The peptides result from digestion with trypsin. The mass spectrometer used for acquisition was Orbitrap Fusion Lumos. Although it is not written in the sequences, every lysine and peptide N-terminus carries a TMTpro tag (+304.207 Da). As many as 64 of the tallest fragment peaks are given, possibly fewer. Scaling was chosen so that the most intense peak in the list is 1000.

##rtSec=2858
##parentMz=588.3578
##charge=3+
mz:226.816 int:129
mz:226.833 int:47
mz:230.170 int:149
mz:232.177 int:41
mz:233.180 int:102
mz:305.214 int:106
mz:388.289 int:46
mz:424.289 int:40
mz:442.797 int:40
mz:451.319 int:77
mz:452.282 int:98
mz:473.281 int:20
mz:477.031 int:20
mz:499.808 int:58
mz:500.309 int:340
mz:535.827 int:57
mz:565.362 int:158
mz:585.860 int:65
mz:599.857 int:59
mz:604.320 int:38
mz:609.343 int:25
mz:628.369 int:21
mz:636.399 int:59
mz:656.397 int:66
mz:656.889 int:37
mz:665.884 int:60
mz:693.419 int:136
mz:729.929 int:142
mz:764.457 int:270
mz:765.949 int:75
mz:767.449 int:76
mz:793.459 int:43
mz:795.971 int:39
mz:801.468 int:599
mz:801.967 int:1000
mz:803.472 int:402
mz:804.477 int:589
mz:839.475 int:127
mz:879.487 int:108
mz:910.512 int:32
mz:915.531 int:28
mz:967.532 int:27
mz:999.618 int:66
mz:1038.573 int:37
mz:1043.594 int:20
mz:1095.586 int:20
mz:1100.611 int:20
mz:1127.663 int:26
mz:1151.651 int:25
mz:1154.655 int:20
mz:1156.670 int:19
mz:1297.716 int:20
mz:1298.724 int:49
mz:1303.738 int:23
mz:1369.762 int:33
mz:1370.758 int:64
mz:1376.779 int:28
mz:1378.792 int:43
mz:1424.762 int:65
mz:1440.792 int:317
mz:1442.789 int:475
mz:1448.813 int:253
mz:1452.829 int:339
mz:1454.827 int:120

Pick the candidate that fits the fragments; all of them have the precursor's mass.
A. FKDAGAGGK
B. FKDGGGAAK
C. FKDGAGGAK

Candidate A: FKDAGAGGK. A count of matched b and y ions gives 15 for A, 9 for B and 11 for C.

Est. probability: 0.99
Peak identities: 305.21: cleaved tag, 424.29: a1, 442.80: b2++, 451.32: y1, 452.28: b1, 500.31: b3++, 535.83: b4++, 565.36: y3, 599.86: b6++, 628.37: b7++, 636.40: y4, 656.40: y8++, 693.42: y5, 764.46: y6, 879.49: y7, 999.62: b3, 1127.66: b5